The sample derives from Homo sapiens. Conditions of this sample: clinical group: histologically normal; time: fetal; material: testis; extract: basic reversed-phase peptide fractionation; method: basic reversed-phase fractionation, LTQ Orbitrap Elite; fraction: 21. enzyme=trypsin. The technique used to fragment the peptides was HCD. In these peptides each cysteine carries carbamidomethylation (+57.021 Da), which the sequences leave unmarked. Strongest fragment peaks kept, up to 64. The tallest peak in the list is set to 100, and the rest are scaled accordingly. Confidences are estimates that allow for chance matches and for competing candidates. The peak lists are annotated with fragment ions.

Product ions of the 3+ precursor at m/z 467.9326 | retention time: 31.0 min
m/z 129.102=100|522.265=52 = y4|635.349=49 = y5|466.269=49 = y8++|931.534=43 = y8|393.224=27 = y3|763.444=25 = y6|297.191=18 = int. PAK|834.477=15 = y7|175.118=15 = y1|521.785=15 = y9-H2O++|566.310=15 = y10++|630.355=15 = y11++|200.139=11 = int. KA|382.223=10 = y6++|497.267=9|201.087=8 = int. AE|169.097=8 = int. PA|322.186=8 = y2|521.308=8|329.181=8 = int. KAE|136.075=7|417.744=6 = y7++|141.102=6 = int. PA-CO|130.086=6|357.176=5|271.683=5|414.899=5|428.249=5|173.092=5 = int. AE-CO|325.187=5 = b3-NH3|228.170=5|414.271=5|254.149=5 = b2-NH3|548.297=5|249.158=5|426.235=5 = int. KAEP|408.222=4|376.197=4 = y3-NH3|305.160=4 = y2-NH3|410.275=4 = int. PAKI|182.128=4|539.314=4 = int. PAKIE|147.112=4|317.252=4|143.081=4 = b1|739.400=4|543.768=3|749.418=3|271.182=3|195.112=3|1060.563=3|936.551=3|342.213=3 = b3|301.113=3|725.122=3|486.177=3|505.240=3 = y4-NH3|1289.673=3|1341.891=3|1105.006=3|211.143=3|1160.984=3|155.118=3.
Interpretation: [Carbamyl]-VKAEPAKIEAFR
How sure: 99%
Calculated mass: 1400.7776 Da
Backbone bonds with an ion: 11 of 11
Source protein: Phosphoglycerate kinase 1 (PGK1, P00558)
Precursor neutral mass: 1400.776 Da
Order taken from the database: none